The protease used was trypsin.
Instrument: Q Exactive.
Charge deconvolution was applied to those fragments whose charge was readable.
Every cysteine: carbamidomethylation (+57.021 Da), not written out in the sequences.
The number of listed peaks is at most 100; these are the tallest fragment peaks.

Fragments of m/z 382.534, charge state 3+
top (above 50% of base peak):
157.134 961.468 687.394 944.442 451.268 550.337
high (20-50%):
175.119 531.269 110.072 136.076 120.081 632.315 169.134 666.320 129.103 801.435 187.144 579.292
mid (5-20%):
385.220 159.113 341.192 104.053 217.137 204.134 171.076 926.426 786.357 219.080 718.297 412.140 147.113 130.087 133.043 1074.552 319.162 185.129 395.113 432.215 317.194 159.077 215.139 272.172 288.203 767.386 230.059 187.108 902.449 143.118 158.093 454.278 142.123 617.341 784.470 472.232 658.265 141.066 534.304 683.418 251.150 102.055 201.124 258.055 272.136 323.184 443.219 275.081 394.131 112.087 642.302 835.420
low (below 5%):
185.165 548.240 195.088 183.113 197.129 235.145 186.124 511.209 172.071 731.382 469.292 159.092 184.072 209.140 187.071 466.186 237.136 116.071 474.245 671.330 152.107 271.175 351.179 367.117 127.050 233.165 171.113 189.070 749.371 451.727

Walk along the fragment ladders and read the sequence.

With m/z 382.534 and charge 3+, the precursor has a neutral mass of 1144.580 Da.

Reading from the C-terminal end, the y series starts at water plus a proton (19.018):
y1 175.119: +156.101 = R
y2 288.203: +113.084 = L/I
y3 451.268: +163.065 = Y
y4 550.337: +99.069 = V
y5 687.394: +137.057 = H
y6 801.435: +114.041 = N
y7 961.468: +160.033 = C(+57.02)
y8 1074.552: +113.084 = L/I
Interval from the last y ion to the full peptide (MH+): 71.04 = A

The match is the peptide AICNHVYIR. Its calculated mass is 1144.581 Da. The ladders do not distinguish L from I.

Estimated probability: 0.99
Annotated peaks:
157.134 a2
961.468 y7
687.394 y5
944.442 y7-NH3
451.268 y3
550.337 y4
175.119 y1
110.072 imm(H)
136.076 imm(Y)
801.435 y6
412.140 internal-CNH
133.043 imm(C(cam))
1074.552 y8
185.129 b2
288.203 y2
158.093 y1-NH3
275.081 internal-CN
112.087 imm(R-NH3)
511.209 internal-CNHV
209.140 internal-HV-CO
237.136 internal-HV
271.175 y2-NH3
351.179 internal-NHV